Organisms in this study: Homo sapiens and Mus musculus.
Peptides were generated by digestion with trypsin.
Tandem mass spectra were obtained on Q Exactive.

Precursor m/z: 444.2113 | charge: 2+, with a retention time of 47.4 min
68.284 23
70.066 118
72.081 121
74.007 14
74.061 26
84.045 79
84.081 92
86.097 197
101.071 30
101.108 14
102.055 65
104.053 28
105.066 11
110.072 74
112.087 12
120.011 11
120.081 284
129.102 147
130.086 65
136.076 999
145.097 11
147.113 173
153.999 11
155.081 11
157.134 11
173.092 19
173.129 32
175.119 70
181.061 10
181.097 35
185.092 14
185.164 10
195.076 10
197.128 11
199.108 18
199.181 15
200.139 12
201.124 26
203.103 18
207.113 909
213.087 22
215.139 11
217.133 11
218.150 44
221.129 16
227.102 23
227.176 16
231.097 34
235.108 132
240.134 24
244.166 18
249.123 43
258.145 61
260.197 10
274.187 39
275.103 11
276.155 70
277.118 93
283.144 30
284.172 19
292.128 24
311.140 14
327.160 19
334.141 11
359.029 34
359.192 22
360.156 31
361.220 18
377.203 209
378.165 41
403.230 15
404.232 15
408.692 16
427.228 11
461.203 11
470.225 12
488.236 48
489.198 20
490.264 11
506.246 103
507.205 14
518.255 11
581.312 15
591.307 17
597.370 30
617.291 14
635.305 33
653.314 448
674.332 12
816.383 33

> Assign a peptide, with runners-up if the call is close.
AYFETEK
Reliability: 99%
Next best: none

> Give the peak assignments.
74.061: immonium T, 84.045: immonium E-H2O, 84.081: immonium K-NH3, 101.108: immonium K, 102.055: immonium E, 120.081: immonium F, 129.102: y1-H2O, 130.086: y1-NH3, 136.076: immonium Y, 147.113: y1, 203.103: ET-CO internal, 207.113: a2, 213.087: ET-H2O internal, 231.097: ET internal, 235.108: b2, 249.123: FE-CO internal, 258.145: y2-H2O, 276.155: y2, 277.118: FE internal, 283.144: YF-CO internal, 311.140: YF internal, 327.160: y5 2+, 359.192: y3-H2O, 360.156: FET-H2O internal, 377.203: y3, 378.165: FET internal, 408.692: y6 2+, 488.236: y4-H2O, 506.246: y4, 507.205: FETE internal, 635.305: y5-H2O, 653.314: y5, 816.383: y6

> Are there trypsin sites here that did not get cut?
Missed cleavages: none.